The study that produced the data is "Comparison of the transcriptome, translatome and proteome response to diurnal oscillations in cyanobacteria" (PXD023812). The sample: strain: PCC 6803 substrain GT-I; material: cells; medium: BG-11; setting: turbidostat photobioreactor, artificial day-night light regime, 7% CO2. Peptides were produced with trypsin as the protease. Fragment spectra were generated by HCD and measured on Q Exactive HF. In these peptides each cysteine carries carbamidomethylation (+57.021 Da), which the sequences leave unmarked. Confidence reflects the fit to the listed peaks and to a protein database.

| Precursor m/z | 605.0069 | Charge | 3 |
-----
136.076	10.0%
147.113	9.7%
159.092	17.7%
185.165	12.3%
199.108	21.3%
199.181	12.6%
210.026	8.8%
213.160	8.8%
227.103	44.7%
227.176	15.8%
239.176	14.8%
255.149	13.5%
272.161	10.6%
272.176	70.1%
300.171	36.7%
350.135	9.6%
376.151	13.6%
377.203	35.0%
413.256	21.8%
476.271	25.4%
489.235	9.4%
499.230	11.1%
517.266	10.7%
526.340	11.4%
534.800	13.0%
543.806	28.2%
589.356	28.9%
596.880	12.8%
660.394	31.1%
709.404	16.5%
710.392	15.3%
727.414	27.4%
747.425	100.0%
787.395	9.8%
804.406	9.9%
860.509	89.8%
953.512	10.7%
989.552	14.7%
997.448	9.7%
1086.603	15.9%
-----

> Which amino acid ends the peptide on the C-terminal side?
K = lysine.

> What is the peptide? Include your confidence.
{"WILLSNPELSALVTEK": 0.99}

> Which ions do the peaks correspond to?
747.425 is y7, 860.509 is y8, 272.176 is a2, 227.103 is internal PE, 300.171 is b2, 377.203 is y3, 660.394 is y6, 589.356 is y5, 543.806 is y10++, 727.414 is b6, 476.271 is y4, 413.256 is b3, 199.108 is internal PE-CO, 159.092 is imm(W), 709.404 is b6-H2O, 1086.603 is y10, 227.176 is internal IL, 710.392 is b6-NH3, 989.552 is y9, 534.800 is y10-H2O++, 199.181 is internal IL-CO, 185.165 is internal LV-CO, 526.340 is b4, 953.512 is b8, 272.161 is internal LSA, 147.113 is y1, 213.160 is internal LV

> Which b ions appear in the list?
b2, b3, b4, b6 and b8.

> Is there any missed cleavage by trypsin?
The peptide contains none.

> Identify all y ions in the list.
y1, y3, y4, y5, y6, y7, y8, y9 and y10.